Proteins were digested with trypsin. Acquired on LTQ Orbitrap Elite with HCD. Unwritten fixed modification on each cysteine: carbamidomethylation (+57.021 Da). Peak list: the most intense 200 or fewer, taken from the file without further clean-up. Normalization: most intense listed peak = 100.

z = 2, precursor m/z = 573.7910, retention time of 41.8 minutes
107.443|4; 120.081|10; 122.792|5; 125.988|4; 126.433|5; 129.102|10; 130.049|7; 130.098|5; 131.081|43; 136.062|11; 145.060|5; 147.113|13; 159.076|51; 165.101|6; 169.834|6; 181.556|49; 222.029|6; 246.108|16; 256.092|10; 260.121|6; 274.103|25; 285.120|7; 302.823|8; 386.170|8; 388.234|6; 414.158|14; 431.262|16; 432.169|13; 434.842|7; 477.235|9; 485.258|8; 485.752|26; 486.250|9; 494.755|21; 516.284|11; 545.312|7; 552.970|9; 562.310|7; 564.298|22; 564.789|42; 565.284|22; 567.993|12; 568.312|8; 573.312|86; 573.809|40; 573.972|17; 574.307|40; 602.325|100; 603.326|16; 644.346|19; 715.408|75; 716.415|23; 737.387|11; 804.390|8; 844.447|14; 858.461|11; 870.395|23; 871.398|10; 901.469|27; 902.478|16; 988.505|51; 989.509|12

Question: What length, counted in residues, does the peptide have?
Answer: It contains 12 residues.

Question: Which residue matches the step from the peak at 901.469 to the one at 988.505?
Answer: The observed gap, 87.036, agrees with the residue mass of serine (S), 87.032.

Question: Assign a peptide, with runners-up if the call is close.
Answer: SASGELGNGNIK (high)

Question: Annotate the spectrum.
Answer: 129.102 -> y1-18 | 131.081 -> a2 | 145.060 -> SG internal | 147.113 -> y1 | 159.076 -> b2 | 246.108 -> b3 | 256.092 -> SGE-18 internal | 274.103 -> SGE internal | 285.120 -> b4-18 | 414.158 -> b5-18 | 431.262 -> y4 | 432.169 -> b5 | 485.752 -> y10-18^2 | 486.250 -> y10-18^2 M+1 | 494.755 -> y10^2 | 545.312 -> y5 | 564.789 -> parent-18^2 | 602.325 -> y6 | 603.326 -> y6 M+1 | 715.408 -> y7 | 716.415 -> y7 M+1 | 844.447 -> y8 | 901.469 -> y9 | 902.478 -> y9 M+1 | 988.505 -> y10 | 989.509 -> y10 M+1

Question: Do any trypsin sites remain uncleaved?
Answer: Zero missed sites.

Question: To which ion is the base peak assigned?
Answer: The annotation at m/z 602.325 is y6, which stands for the last 6 residues (GNGNIK), charge 1+.

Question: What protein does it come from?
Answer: Proliferating cell nuclear antigen (Pcna, P17918), residues 170 to 181.

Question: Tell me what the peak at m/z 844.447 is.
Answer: m/z 844.447 is labelled y8, which refers to the last 8 residues (ELGNGNIK), charge 1+.